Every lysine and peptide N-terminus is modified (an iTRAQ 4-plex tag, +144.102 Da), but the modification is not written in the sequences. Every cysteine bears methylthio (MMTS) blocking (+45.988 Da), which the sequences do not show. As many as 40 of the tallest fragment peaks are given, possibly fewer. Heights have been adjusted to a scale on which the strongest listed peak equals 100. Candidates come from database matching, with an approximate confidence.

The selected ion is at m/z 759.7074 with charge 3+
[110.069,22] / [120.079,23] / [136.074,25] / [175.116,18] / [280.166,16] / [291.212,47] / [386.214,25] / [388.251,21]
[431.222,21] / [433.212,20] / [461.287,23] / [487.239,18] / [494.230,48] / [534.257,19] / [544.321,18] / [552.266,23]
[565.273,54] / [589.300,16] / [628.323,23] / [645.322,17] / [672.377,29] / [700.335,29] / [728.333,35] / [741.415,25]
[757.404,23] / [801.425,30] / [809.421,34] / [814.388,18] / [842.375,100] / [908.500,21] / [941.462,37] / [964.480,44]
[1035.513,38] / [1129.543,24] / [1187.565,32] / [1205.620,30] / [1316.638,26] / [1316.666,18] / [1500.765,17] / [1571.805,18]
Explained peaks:
m/z 136.074: immonium Y
m/z 175.116: y1
m/z 494.230: b3
m/z 534.257: internal YEQL
m/z 544.321: y4
m/z 565.273: b4
m/z 672.377: y5
m/z 700.335: a5
m/z 728.333: b5
m/z 801.425: y6
m/z 842.375: b6
m/z 941.462: b7
m/z 964.480: y7
m/z 1035.513: y8
m/z 1205.620: y10
Peptide: YADAYNVMGLAYEQLQQR (99%)
Mods: only the fixed ones; Chemical formula: C98[13C]3H153N26[15N]O31S; Mass error: -0.6 ppm; Matched intensity: 49%; Bonds covered: 12 of 17; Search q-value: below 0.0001; Species: Acidithiobacillus ferrooxidans; Observed mass: 2276.100 Da; Residues whose order the peaks leave open: Y1-D3, G9-L10, L15-Q17

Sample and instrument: The sample comes from Acidithiobacillus ferrooxidans ATCC 53993. Sample details: strain: ATCC 53993; material: cells; itraq mix: control (114), adapted to 100 mM CdSO4 (115), 60 min shock in 75 mM CdSO4 (116). The enzyme used for digestion was trypsin. Which instrument? TripleTOF 5600.